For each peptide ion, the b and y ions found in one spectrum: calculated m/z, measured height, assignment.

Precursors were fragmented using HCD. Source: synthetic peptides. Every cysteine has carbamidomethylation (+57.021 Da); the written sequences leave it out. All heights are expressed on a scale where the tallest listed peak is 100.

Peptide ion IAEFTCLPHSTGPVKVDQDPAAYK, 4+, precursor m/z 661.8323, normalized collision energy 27
147.113  10 = y1 | 185.128  100 = b2 | 310.176  14 = y2 | 314.171  30 = b3 | 381.213  5 = y3 | 461.239  4 = b4 | 503.746  1 = y9++ | 549.303  67 = y5
562.287  2 = b5 | 567.793  9 = y10++ | 571.625  5 = y16+++ | 603.976  20 = y17+++ | 629.300  3 = b11++ | 641.671  9 = y18+++ | 664.330  4 = y6 | 665.854  3 = y12++
694.364  6 = y13++ | 695.014  23 = y19+++ | 722.318  3 = b6 | 728.697  54 = y20+++ | 744.888  4 = y14++ | 755.372  2 = b21+++ | 777.719  63 = y21+++ | 779.051  6 = b22+++
788.404  15 = y15++ | 792.389  10 = y7 | 820.734  75 = y22+++ | 833.406  4 = b23+++ | 835.402  4 = b7 | 844.413  60 = y23+++ | 856.934  6 = y16++ | 905.460  91 = y17++
907.416  15 = y8 | 962.002  12 = y18++ | 1006.484  14 = y9 | 1042.017  16 = y19++ | 1092.541  14 = y20++ | 1132.554  1 = b21++ | 1134.579  2 = y10 | 1166.076  5 = y21++

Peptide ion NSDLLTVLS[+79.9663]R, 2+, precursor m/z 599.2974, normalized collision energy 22
175.119  6 = y1 | 202.082  42 = b2 | 317.109  31 = b3 | 342.117  15 = y2 | 430.193  59 = b4 | 441.246  2 = y7++ | 455.201  15 = y3 | 542.276  10 = y9++
543.277  49 = b5 | 554.270  27 = y4 | 644.325  11 = b6 | 655.317  100 = y5 | 743.393  5 = b7 | 768.402  63 = y6 | 856.477  3 = b8 | 881.486  24 = y7
996.513  35 = y8

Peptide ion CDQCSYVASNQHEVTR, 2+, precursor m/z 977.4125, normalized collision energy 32
175.119  13 = y1 | 276.065  19 = b2 | 276.167  15 = y2 | 375.235  17 = y3 | 404.123  43 = b3 | 504.278  21 = y4 | 521.257  2 = y9++ | 564.154  11 = b4
641.337  24 = y5 | 651.186  5 = b5 | 769.395  9 = y6 | 775.854  4 = y13++ | 814.249  5 = b6 | 839.884  8 = y14++ | 883.438  17 = y7 | 913.318  5 = b7
970.470  55 = y8 | 984.355  3 = b8 | 1041.507  100 = y9 | 1140.576  55 = y10 | 1303.639  25 = y11 | 1390.671  34 = y12 | 1450.547  3 = b12 | 1550.702  14 = y13
1678.760  3 = y14

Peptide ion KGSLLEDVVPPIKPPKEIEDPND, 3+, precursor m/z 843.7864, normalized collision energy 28
186.124  1 = b2 | 248.088  4 = y2 | 345.140  51 = y3 | 386.240  2 = b4 | 460.167  6 = y4 | 471.269  2 = b9++ | 499.324  4 = b5 | 519.795  4 = b10++
577.272  6 = y10++ | 628.366  2 = b6 | 641.320  2 = y11++ | 743.393  8 = b7 | 794.914  37 = y14++ | 842.462  18 = b8 | 844.449  100 = y15++ | 893.983  1 = y16++
914.533  4 = b17++ | 941.530  54 = b9 | 971.075  2 = b18++ | 1035.596  6 = b19++ | 1038.583  1 = b10 | 1056.484  2 = y9 | 1093.109  27 = b20++ | 1153.537  19 = y10
1201.129  1 = y22++ | 1248.720  6 = b12 | 1281.632  1 = y11

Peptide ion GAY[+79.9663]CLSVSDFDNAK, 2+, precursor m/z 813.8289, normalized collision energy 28
147.113  5 = y1 | 218.150  4 = y2 | 332.193  9 = y3 | 372.096  37 = b3 | 447.220  5 = y4 | 532.126  17 = b4 | 594.288  14 = y5 | 645.210  15 = b5
709.315  18 = y6 | 732.242  10 = b6 | 796.347  92 = y7 | 895.416  36 = y8 | 918.343  3 = b8 | 982.448  100 = y9 | 1095.532  38 = y10 | 1255.562  21 = y11

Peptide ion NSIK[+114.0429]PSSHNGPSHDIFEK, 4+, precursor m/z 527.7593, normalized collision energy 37
147.113  96 = y1 | 202.082  52 = b2 | 276.155  42 = y2 | 315.166  19 = b3 | 394.701  15 = y6++ | 423.224  75 = y3 | 515.254  21 = y9++ | 517.911  51 = y14+++
536.308  46 = y4 | 572.275  21 = y10++ | 598.624  18 = y15+++ | 640.805  21 = y11++ | 651.335  56 = y5 | 684.321  28 = y12++ | 727.837  37 = y13++ | 776.363  100 = y14++
788.394  23 = y6 | 875.426  18 = y7 | 972.479  25 = y8 | 1029.500  35 = y9 | 1143.543  22 = y10